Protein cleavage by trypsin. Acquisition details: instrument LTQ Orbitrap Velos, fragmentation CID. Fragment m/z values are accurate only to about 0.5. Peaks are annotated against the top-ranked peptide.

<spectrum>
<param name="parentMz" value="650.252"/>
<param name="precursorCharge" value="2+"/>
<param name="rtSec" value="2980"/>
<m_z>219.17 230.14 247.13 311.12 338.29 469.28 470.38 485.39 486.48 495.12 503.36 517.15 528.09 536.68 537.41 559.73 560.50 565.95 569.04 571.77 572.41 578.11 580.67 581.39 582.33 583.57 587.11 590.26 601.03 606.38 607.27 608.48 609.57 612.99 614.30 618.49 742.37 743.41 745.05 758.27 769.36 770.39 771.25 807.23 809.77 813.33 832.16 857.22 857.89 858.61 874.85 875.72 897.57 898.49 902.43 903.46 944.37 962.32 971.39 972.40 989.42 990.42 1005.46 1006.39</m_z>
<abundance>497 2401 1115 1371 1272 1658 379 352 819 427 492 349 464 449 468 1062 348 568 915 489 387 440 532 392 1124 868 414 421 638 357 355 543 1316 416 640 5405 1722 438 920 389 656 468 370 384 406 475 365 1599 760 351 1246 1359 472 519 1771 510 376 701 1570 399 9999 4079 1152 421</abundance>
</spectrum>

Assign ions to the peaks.
338.29 y2 +YR, 469.28 y3 +M, 582.33 y4 +L, 742.37 y5 +C[Carbamidomethyl], 902.43 y6 +C[Carbamidomethyl], 989.42 y7 +S, 569.04 y8²⁺ +M[Oxidation], 311.12 b2 +YM[Oxidation], 962.32 b7, 971.39 y7-H2O, 559.73 y8-H2O²⁺, 813.33 b6-H2O, 944.37 b7-H2O, 470.38 y3+i, 743.41 y5+i, 903.46 y6+i, 990.42 y7+i

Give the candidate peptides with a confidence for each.
- YM[Oxidation]SC[Carbamidomethyl]C[Carbamidomethyl]LMYR (99%)

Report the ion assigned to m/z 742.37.
What appears at m/z 742.37 is y5, namely the last 5 residues (CLMYR), charge 1+.

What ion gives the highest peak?
Peak m/z 989.42 -> y7: the last 7 residues (SCCLMYR), charge 1+.